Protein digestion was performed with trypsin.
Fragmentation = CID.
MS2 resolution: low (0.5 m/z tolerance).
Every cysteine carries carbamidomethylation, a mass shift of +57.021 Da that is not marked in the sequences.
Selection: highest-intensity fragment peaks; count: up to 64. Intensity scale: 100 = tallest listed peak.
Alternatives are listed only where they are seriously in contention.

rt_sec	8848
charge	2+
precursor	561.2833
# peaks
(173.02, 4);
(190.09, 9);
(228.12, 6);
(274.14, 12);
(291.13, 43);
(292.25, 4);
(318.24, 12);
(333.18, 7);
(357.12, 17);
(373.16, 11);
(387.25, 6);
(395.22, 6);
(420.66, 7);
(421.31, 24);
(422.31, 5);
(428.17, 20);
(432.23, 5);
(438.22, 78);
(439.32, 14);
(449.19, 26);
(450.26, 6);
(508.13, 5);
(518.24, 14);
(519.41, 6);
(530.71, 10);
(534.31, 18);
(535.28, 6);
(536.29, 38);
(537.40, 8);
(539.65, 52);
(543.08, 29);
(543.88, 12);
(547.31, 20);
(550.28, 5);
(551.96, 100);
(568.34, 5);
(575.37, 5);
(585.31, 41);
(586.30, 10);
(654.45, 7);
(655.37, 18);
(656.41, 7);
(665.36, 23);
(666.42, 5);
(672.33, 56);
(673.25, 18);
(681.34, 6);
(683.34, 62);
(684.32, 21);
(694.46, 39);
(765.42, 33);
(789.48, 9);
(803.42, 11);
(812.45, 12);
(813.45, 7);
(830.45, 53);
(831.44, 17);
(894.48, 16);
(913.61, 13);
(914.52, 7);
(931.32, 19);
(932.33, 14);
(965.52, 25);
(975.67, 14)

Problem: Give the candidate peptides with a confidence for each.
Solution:
#1 [+43.0058]-LAEAFDVWK (0.85)
#2 none of these (0.15)

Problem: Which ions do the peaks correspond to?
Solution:
- 333.18: y2
- 432.23: y3
- 547.31: y4
- 274.14: y4++
- 694.46: y5
- 765.42: y6
- 894.48: y7
- 965.52: y8
- 228.12: b2
- 357.12: b3
- 428.17: b4
- 575.37: b5
- 789.48: b7
- 672.33: b6-H2O
- 551.96: p-H2O++
- 673.25: b6-H2O isotope